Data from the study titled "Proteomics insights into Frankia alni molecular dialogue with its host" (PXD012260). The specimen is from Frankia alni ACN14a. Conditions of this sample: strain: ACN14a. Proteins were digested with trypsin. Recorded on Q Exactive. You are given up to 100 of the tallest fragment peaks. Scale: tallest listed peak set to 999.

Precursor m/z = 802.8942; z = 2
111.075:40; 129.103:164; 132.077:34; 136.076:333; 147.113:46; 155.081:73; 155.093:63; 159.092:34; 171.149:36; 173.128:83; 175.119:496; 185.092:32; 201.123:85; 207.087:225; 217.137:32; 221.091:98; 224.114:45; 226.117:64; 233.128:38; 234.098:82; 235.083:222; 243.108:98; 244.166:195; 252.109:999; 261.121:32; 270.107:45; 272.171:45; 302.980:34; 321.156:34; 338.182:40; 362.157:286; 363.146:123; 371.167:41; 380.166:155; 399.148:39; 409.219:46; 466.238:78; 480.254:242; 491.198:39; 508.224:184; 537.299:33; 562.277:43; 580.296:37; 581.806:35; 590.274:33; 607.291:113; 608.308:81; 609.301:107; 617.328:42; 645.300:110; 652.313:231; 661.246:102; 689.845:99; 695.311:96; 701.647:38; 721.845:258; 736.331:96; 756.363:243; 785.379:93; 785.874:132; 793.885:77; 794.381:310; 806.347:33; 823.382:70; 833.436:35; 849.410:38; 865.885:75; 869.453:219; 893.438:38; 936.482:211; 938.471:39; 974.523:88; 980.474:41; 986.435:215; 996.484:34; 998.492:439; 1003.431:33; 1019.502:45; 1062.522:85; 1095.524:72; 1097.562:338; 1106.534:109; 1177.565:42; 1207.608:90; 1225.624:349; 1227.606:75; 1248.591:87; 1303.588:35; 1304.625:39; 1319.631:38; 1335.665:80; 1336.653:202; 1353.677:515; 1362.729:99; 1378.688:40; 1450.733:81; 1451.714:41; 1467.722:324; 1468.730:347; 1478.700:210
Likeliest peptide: HNQQVELFEAAYR
Confidence: very high, 99%
Mods: none; Calculated mass: 1603.7743 Da; Error: -0.3 ppm; Bond coverage: 12 of 12; From protein: Restriction endonuclease type IV Mrr domain-containing protein (FRAAL3325, Q0RKI9); Location: 131-143; Measured neutral mass: 1603.774 Da
Matched peaks: 252.109 b2, 1353.677 y11, 175.119 y1, 998.492 y8, 1225.624 y10, 1468.730 y12 isotope, 1097.562 y9, 136.076 immonium Y, 1467.722 y12, 794.381 precursor-NH3++, 362.157 b3-H2O, 756.363 y6, 480.254 y4, 235.083 b2-NH3, 869.453 y7, 1336.653 y11-NH3, 508.224 b4, 380.166 b3, 363.146 b3-NH3, 607.291 b5, 609.301 y5, 243.108 int. NQ, 736.331 b6, 1207.608 y10-H2O, 234.098 b2-H2O, 1335.665 y11-H2O, 793.885 precursor-H2O++, 409.219 y3, 224.114 a2, 980.474 y8-H2O, 371.167 int. NQQ, 338.182 y2, 491.198 b4-NH3, 849.410 b7, 996.484 b8, 321.156 y2-NH3, 590.274 b5-NH3
Likely interfering peptide: VTVNGHPLDEPYVYQNDYQR, 3+, precursor 803.05. Ions: 201.123 b2, 466.238 y3, 695.311 y5, 986.435 y7, 1062.522 b10